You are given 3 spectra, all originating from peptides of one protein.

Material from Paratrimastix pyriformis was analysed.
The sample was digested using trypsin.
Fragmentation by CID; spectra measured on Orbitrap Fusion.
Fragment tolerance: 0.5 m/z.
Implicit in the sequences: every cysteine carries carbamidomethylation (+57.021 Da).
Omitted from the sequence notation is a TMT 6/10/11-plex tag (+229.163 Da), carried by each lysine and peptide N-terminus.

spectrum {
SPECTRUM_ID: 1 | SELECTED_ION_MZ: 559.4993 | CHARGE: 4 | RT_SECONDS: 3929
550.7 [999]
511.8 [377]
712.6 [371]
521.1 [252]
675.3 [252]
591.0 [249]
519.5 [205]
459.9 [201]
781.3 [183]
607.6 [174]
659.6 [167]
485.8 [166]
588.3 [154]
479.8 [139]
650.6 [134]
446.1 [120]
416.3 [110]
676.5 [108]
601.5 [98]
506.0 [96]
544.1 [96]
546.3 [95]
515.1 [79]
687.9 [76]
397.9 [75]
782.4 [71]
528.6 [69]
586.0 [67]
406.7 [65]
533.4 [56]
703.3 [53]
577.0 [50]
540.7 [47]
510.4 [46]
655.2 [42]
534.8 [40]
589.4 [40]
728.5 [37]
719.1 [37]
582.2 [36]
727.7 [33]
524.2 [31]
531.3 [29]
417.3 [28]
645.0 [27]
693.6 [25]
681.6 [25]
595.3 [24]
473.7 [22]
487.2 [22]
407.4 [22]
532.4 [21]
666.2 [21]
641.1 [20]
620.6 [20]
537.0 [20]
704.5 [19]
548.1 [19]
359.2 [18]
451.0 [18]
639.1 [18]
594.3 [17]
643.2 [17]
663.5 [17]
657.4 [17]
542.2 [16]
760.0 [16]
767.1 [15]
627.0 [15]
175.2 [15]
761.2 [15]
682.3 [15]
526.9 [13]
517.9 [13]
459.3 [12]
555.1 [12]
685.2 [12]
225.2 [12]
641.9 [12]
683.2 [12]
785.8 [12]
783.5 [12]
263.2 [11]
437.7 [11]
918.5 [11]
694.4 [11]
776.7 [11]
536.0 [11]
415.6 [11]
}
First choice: ECFDHFDQDHSGDLQR
Conf.: 99%
Ion assignments:
b9++	712.6
b10+++	521.1
y6	675.3
b7++	591.0
b5++	459.9
b4	781.3
b13+++	607.6
y11++	659.6
y12+++	485.8
y5	588.3
y3	416.3
b4 iso1	782.4
y10++	586.0
y7++	406.7
y5 iso1	589.4
y12++	727.7
y4	531.3
y3 iso1	417.3
b3	666.2

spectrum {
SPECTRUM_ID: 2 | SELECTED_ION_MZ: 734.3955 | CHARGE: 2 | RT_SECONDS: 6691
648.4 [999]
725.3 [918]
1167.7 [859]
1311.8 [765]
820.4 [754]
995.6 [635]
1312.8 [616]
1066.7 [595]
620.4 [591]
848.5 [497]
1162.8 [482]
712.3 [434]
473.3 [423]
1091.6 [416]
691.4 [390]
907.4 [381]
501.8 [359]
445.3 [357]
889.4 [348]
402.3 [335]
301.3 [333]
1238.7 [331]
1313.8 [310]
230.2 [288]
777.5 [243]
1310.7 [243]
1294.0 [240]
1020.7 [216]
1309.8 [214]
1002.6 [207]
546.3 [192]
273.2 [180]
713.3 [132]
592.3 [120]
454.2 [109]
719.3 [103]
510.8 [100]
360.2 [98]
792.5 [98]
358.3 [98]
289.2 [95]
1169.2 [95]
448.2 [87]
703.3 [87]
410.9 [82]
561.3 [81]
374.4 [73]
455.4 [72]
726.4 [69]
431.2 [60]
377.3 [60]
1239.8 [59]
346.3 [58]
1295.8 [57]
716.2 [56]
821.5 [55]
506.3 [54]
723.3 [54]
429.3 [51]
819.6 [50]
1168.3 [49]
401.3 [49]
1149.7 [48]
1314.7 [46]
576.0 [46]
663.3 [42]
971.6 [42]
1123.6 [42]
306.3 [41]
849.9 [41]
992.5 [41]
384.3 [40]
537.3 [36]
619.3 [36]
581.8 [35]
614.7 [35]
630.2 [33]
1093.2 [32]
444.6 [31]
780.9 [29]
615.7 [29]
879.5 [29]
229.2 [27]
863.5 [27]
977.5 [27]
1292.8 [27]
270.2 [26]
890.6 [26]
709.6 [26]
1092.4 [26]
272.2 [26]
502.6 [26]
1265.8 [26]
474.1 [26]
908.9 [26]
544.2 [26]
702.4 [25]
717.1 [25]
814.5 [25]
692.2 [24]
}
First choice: ATAFAESLAAMR
Conf.: 99%
Ion assignments:
y6	648.4
precursor-H2O++	725.3
y11	1167.7
b6	820.4
y9	995.6
y10	1066.7
b4	620.4
y8	848.5
b10	1162.8
b3	473.3
b9	1091.6
b5	691.4
b7	907.4
a3	445.3
b7-H2O	889.4
b2	402.3
b1	301.3
y7	777.5
b8	1020.7
b8-H2O	1002.6
a1	273.2
a4	592.3
y3-NH3	360.2
a6	792.5
y2-NH3	289.2
y4	448.2
y5	561.3
a2	374.4
y4-NH3	431.2
y3	377.3
b6 iso1	821.5
y11-H2O	1149.7
a5	663.3
y2	306.3
b2-H2O	384.3
a7	879.5
y9-H2O	977.5
b7-H2O iso1	890.6
b3 iso1	474.1
b5 iso1	692.2

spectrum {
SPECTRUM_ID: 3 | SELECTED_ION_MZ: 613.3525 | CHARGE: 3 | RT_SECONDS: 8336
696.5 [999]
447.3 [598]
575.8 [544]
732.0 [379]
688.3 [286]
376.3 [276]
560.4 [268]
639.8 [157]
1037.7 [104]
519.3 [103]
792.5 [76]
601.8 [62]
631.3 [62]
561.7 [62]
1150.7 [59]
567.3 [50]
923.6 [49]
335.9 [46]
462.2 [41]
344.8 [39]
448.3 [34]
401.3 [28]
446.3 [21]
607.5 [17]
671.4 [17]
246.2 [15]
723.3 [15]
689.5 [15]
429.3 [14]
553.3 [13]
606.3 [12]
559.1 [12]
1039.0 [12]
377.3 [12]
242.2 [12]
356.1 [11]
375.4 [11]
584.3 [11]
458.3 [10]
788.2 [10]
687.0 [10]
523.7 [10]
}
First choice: AFTGWMNIQLAK
Conf.: 99%
Ion assignments:
y2	447.3
b8++	575.8
b11++	732.0
y1	376.3
y3	560.4
b9++	639.8
b7	1037.7
b7++	519.3
b5	792.5
b8	1150.7
b6	923.6
b6++	462.2
y4++	344.8
b2	448.3
y5++	401.3
b4	606.3
y1 iso1	377.3

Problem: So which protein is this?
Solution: Alpha-actinin A (PAPYR_10900, A0ABQ8U4V7).